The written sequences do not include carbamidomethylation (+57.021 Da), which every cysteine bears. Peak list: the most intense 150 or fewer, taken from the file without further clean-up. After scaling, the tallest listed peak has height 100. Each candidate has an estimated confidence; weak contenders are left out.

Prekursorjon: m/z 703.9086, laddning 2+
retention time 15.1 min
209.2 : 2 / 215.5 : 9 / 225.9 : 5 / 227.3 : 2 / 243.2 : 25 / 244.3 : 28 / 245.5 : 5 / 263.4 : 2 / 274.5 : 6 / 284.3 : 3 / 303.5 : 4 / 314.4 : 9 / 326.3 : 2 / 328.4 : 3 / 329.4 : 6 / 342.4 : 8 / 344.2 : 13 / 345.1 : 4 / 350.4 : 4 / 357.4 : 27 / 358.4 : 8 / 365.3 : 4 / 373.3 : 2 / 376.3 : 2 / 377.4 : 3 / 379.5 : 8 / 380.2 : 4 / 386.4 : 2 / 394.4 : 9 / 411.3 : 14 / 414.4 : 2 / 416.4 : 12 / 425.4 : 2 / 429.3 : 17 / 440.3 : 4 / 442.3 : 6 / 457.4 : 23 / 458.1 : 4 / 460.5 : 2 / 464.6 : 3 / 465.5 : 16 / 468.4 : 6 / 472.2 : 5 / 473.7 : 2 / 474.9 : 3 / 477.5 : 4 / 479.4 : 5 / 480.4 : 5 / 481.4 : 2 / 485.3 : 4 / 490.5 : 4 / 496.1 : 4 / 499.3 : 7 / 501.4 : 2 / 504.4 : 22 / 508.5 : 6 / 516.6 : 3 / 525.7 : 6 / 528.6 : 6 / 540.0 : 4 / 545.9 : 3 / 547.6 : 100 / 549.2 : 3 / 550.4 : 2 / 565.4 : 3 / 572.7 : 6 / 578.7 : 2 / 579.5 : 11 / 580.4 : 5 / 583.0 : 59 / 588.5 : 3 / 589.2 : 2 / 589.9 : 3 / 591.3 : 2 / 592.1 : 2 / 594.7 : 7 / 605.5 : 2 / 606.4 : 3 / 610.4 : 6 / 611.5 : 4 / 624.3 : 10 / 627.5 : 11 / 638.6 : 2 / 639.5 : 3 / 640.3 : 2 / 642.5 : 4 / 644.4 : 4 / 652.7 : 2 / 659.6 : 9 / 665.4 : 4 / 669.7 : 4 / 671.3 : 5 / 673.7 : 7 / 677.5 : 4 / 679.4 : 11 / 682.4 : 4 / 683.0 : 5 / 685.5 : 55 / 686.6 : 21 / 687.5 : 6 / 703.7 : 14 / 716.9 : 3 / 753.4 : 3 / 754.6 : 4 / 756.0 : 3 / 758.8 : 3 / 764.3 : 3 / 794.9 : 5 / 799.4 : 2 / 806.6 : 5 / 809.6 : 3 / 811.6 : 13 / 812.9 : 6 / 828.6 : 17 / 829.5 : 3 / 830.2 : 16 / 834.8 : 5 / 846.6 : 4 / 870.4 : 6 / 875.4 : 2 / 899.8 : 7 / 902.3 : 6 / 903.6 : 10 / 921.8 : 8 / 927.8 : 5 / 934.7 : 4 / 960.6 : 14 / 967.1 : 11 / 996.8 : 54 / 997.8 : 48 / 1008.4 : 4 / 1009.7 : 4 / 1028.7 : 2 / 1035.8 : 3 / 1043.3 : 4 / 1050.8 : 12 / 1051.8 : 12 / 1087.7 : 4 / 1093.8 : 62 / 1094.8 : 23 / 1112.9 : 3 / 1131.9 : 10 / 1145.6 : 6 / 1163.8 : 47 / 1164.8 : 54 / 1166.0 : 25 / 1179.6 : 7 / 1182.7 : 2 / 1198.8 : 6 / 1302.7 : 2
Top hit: IEAPPAQPVFIPK
P(correct): 99%
Share of listed intensity explained: 46% | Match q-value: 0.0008 | Measured neutral mass: 1405.803 Da | Order not fixed by the main ion series: I1-E2, Q7-V9, P12-K13
Matched peaks:
547.6  y10 2+
1093.8  y10
583.0  y11 2+
996.8  y9
1164.8  y11
1163.8  b11
244.3  y2
357.4  y3
1166.0  y11 isotope
243.2  b2
1094.8  y10 isotope
504.4  y4
828.6  y7
411.3  b4
811.6  y7-NH3
1050.8  b10
579.5  b6
903.6  b9
314.4  b3
358.4  y3 isotope
508.5  b5
580.4  b6 isotope
829.5  y7 isotope

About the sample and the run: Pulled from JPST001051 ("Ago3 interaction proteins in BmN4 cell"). The sample derives from Bombyx mori. The sample: strain: BmN4; material: cell lysate; extract: anti-Ago3 immunoprecipitate. The digestion used trypsin. MS/MS on LTQ Orbitrap Velos, fragmentation by CID. Fragments were measured at unit resolution, so match them within 0.5 m/z.